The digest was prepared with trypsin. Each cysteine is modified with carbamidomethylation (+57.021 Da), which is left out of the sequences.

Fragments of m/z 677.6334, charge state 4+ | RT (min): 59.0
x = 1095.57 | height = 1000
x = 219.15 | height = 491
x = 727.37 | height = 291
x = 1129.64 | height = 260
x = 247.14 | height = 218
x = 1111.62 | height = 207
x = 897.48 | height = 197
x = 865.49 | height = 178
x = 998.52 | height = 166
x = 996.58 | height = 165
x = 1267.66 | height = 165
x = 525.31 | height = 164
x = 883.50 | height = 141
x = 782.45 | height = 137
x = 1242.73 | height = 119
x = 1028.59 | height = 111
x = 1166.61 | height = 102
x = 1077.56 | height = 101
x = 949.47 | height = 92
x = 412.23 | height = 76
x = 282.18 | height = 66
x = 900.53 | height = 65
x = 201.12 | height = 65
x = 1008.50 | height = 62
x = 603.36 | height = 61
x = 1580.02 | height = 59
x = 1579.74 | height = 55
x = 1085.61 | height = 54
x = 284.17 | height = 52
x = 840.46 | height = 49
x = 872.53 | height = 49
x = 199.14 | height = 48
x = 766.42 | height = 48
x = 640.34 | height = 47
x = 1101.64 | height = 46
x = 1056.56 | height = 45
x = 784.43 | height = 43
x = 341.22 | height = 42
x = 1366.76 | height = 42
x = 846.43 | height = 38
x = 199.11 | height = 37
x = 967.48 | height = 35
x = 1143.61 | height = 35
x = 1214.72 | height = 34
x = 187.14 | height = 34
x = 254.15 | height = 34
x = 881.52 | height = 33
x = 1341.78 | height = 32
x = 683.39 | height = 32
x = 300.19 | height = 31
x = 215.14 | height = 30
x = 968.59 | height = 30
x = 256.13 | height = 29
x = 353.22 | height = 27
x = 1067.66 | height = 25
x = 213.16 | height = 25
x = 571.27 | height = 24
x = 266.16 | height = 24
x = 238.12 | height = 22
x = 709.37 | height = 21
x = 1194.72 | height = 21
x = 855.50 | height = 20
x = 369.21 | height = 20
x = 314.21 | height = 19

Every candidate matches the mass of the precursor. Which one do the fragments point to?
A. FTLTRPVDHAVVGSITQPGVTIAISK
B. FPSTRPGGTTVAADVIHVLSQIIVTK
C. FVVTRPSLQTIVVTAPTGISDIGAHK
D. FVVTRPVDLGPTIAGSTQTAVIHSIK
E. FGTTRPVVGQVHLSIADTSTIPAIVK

Answer: C, FVVTRPSLQTIVVTAPTGISDIGAHK. Looking at matched b and y ions, we get 0 for A, 0 for B, 19 for C, 3 for D and 2 for E.

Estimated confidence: 99%
Assigned peaks:
199.11 → internal PT
199.14 → internal VV
201.12 → internal VT
213.16 → internal IV
215.14 → internal TI
219.15 → a2
238.12 → internal PTG-H2O
247.14 → b2
256.13 → internal PTG
266.16 → y2-H2O
282.18 → internal VVT-H2O
284.17 → y2
300.19 → internal VVT
314.21 → internal TIV
369.21 → internal VTAP
412.23 → y4
525.31 → y5
571.27 → internal PTGISD
603.36 → b5
640.34 → y6
683.39 → b6-NH3
709.37 → y7-H2O
727.37 → y7
840.46 → y8
855.50 → b16^2+
872.53 → a8
883.50 → b8-NH3
897.48 → y9
900.53 → b8
998.52 → y10
1028.59 → b9
1077.56 → y11-H2O
1095.57 → y11
1101.64 → a10
1111.62 → b10-H2O
1129.64 → b10
1166.61 → y12
1242.73 → b11
1267.66 → y13
1341.78 → b12